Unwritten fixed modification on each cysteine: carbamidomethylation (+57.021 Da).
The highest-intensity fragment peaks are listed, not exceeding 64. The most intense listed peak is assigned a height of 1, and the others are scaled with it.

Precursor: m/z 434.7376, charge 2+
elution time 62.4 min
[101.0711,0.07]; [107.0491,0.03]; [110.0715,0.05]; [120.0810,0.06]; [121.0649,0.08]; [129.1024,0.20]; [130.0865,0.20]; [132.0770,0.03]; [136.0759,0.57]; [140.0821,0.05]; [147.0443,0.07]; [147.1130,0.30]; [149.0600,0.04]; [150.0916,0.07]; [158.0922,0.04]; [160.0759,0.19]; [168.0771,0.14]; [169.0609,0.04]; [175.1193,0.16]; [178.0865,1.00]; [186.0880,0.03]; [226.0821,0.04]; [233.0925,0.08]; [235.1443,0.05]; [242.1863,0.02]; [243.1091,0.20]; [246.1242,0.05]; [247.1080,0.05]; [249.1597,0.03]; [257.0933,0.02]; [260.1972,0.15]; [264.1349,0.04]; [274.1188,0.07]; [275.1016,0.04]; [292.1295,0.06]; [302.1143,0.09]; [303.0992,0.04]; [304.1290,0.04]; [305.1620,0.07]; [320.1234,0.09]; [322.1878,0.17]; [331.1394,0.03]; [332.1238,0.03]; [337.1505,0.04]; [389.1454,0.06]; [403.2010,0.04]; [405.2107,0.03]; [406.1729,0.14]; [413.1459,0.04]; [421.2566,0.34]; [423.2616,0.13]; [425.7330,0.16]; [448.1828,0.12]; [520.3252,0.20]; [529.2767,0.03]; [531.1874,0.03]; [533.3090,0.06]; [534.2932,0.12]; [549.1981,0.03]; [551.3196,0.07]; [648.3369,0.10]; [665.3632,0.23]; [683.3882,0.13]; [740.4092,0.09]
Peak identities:
y1 175.1193
y2 322.1878
y3 421.2566
y4 520.3252
y5 683.3882
y6 740.4092
b2 186.0880
y2-NH3 305.1620
b2-H2O 168.0771
b2-NH3 169.0609
b3-H2O 331.1394
b3-NH3 332.1238
b5-H2O 529.2767
a1 101.0711
a2 158.0922
precursor-H2O²⁺ 425.7330
immonium F 120.0810
immonium Y 136.0759
Likeliest peptide: QGYVVFR, secure
PTMs: none | Monoisotopic mass: 867.4603 Da | Mass error: +0.4 ppm | Cleavages seen: 6 of 6 | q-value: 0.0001 | Protein: Ribosomal protein L15 (RpL15, Q5UAS3) | Measured neutral mass: 867.461 Da

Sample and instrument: This one is from Bombyx mori. The sample: material: whole animal; time: egg, freshly laid (white); stage: egg. Enzyme used for proteolysis: trypsin. MS instrument: Orbitrap Exploris 480 | fragmentation: HCD.